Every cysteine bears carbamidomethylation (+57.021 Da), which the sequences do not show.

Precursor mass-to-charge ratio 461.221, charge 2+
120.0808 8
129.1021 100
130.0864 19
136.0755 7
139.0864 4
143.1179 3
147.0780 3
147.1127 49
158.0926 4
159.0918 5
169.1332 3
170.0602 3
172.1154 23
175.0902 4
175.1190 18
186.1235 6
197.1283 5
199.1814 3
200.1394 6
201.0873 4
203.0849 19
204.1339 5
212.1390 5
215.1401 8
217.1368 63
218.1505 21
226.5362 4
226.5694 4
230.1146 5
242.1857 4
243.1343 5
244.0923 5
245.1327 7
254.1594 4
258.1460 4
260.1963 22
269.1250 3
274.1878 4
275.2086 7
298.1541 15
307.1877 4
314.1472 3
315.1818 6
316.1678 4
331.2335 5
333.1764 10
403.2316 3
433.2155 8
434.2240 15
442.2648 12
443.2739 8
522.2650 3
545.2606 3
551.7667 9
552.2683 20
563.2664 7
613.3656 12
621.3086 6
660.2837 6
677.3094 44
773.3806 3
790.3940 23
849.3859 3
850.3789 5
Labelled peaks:
- y1-H2O, 129.1021
- y1-NH3, 130.0864
- y1, 147.1127
- a2, 217.1368
- b2, 245.1327
- y2-H2O, 258.1460
- y3, 333.1764
- y4, 434.2240
- y5-H2O, 545.2606
- y5, 563.2664
- y6-NH3, 660.2837
- y6, 677.3094
- y7, 790.3940
Plausible peptides:
  MLNETGEK: confident
Modifications: none
Molecular formula: C37H64N10O15S
Calculated monoisotopic mass: 920.4273 Da
Share of listed intensity explained: 49%
Cleavages seen: 6 of 7
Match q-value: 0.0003
Species: Fervidobacterium pennivorans
Residues whose order the peaks leave open: G6-E7

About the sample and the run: Taxon: Fervidobacterium pennivorans DSM 9078. The sample: strain: DSM 9078; genome: CP003260. The peptides come from proteins digested with trypsin. Mass spectrometer used: Orbitrap Exploris 480.